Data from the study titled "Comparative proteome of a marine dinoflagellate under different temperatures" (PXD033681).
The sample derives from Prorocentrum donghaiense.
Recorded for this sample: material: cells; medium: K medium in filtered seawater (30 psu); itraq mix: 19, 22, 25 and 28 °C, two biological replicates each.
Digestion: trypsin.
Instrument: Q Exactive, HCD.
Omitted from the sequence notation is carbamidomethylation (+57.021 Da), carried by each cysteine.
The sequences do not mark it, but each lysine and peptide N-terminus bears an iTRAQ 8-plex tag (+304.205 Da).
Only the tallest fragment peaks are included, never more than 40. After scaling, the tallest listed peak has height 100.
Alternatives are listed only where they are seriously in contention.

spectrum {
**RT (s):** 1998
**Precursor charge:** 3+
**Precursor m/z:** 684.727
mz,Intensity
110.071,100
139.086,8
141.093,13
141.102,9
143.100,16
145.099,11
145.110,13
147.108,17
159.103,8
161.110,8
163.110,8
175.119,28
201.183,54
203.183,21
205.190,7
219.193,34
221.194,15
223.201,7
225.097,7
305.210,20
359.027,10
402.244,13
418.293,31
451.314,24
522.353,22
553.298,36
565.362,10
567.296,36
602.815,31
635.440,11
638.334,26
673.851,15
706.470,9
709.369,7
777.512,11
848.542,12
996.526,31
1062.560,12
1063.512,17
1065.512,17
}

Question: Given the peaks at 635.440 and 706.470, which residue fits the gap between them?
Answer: Difference 71.030, in line with alanine (A) (residue mass 71.037).

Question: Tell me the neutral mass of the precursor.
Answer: The calculation (m/z − 1.00728) × 3 returns 2051.159 Da.

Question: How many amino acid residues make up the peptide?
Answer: Length: 14 residues.

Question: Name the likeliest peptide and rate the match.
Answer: IFSTQDHAAAAIAK
ID confidence: 99%

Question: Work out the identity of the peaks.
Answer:
- 451.314: y(1)
- 522.353: y(2)
- 635.440: y(3)
- 706.470: y(4)
- 777.512: y(5)
- 848.542: y(6)
- 418.293: b(1)
- 565.362: b(2)
- 996.526: b(6)
- 567.296: b(7)²⁺
- 602.815: b(8)²⁺
- 638.334: b(9)²⁺
- 673.851: b(10)²⁺
- 709.369: b(11)²⁺
- 110.071: imm H
- 305.210: cleaved tag

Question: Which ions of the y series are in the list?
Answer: y1, y2, y3, y4, y5 and y6.